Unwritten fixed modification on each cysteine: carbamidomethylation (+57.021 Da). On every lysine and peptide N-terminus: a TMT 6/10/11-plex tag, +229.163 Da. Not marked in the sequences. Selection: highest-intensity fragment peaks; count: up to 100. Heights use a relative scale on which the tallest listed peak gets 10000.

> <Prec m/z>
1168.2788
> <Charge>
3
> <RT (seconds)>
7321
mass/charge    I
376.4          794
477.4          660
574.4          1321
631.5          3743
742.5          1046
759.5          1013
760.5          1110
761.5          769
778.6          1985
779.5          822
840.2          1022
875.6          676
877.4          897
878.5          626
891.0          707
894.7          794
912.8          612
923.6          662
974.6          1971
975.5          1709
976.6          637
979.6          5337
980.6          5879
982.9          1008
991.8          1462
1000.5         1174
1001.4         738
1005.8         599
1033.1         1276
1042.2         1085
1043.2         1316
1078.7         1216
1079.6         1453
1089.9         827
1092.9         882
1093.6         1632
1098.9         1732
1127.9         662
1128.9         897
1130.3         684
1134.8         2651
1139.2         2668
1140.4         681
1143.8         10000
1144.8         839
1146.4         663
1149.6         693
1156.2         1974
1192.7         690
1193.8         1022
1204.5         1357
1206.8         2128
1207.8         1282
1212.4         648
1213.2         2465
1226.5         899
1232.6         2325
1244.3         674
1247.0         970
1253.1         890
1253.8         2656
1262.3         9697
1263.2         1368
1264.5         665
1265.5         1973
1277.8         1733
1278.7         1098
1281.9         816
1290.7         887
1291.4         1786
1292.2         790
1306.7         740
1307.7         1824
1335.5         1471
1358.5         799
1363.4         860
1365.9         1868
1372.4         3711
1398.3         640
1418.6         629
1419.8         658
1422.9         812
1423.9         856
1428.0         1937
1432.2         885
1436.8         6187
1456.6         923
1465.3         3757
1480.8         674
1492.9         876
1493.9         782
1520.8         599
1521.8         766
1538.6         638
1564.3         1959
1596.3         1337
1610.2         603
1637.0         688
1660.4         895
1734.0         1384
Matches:
* HGIILNSEIATN[Deamidated]GETSDTLNNVGYQGPTK (fair)
* HGIILNSEIATNGETSDTLN[Deamidated]NVGYQGPTK (speculative)
Fragment ions, taking the likeliest candidate: 376.4 -> y1, 477.4 -> y2, 574.4 -> y3, 631.5 -> y4, 759.5 -> y5, 979.6 -> y7, 1078.7 -> y8, 1192.7 -> y9, 1306.7 -> y10, 1419.8 -> y11, 1520.8 -> y12, 912.8 -> y15++, 1005.8 -> y17++, 877.4 -> b6, 1093.6 -> b8, 1206.8 -> b9, 1277.8 -> b10, 891.0 -> b15++, 1156.2 -> b20++, 1213.2 -> b21++, 1262.3 -> b22++, 1291.4 -> b23++, 1372.4 -> b24++, 1436.8 -> b25++, 1465.3 -> b26++, 1564.3 -> b28++, 742.5 -> y5-NH3, 1253.8 -> b22-H2O++, 878.5 -> b6 iso1, 1207.8 -> b9 iso1, 1278.7 -> b10 iso1

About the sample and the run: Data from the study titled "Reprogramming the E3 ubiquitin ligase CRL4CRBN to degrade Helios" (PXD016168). Organism(s): Homo sapiens. Recorded for this sample: run type: fraction series; strain: Jurkat; material: cells; health: T-cell acute lymphoblastic leukemia cell line; time: 4 hours; tmt channels: vehicle (DMSO) x3, ALV1 1 µM, ALV2 1 µM; fraction: 10. Enzyme: trypsin. The fragmentation method was CID, and the measurements were made on Orbitrap Fusion Lumos. The fragment scans are low resolution (about ±0.5 m/z).